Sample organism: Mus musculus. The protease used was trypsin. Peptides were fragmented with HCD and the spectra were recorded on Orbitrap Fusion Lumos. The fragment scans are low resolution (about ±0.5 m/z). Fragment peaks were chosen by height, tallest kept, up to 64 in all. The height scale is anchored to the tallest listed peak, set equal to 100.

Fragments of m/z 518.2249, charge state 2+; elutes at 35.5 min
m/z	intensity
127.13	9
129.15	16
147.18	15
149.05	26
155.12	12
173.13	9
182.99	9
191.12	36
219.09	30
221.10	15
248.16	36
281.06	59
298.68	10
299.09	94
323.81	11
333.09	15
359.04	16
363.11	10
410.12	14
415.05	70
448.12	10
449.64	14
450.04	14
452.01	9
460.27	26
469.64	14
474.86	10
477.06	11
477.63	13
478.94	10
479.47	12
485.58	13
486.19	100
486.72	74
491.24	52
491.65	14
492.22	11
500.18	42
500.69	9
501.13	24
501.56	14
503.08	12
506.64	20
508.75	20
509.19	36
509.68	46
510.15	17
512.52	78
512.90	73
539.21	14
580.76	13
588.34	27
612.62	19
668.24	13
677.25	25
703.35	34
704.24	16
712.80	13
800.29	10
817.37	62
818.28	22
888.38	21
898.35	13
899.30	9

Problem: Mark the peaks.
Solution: 129.15 y1-H2O, 147.18 y1, 191.12 a2, 219.09 b2, 248.16 y2, 333.09 b3, 363.11 y3, 448.12 b4, 460.27 y4, 509.68 parent-H2O++, 588.34 y6, 703.35 y7, 704.24 y7 M+1, 817.37 y8, 818.28 y8 M+1, 888.38 y9

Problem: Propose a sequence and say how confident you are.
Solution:
- M[+15.9949]ANDAGPDTK (confidence 99%)

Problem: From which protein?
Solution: ATP-dependent RNA helicase DDX18 (Ddx18, Q8K363), residues 118 to 127.

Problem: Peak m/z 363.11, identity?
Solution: Peak at m/z 363.11, assigned y3: the last 3 residues (DTK), charge 1+.